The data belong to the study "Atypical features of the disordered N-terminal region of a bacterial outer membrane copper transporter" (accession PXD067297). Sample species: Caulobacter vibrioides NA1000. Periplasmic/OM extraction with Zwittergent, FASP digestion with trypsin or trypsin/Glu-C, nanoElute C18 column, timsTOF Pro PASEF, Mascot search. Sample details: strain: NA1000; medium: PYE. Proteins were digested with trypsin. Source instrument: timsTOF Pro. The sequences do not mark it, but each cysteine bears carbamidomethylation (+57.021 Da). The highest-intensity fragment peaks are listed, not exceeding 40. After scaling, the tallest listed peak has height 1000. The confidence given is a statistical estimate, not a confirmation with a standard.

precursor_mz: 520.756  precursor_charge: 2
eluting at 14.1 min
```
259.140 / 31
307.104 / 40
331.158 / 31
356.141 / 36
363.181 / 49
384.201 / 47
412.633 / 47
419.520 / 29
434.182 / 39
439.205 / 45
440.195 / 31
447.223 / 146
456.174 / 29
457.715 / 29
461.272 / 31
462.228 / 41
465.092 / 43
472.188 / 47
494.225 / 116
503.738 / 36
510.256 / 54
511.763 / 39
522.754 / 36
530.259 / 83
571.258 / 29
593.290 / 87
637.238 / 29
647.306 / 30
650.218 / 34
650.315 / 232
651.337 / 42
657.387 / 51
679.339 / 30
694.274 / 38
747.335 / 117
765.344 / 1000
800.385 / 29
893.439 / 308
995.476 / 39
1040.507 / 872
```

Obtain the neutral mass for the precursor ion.
The neutral mass is 1039.497 Da, from (m/z − 1.00728) × 2.

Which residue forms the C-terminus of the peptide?
It is lysine (K).

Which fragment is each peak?
y3 +SEK = 363.181 | y4 +M = 494.225 | y5 +V = 593.290 | y6 +G = 650.315 | y7 +D = 765.344 | y8 +K = 893.439 | y8++ = 447.223 | b2-NH3 = 259.140 | b5-NH3 = 530.259 | b6-NH3++ = 331.158 | b7-H2O = 747.335 | precursor = 1040.507

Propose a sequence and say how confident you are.
FKDGVMSEK
P(correct): 0.99
Runners-up: none

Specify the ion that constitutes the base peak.
For m/z 765.344, the assignment is y7: the last 7 residues (DGVMSEK), charge 1+.

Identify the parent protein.
Peptidoglycan binding domain/FecR protein (CCNA_03435, A0A0H3CEX3), residues 438 to 446.

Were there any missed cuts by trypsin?
1 found, after K2.

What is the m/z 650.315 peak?
At m/z 650.315: y6, corresponding to the last 6 residues (GVMSEK), charge 1+.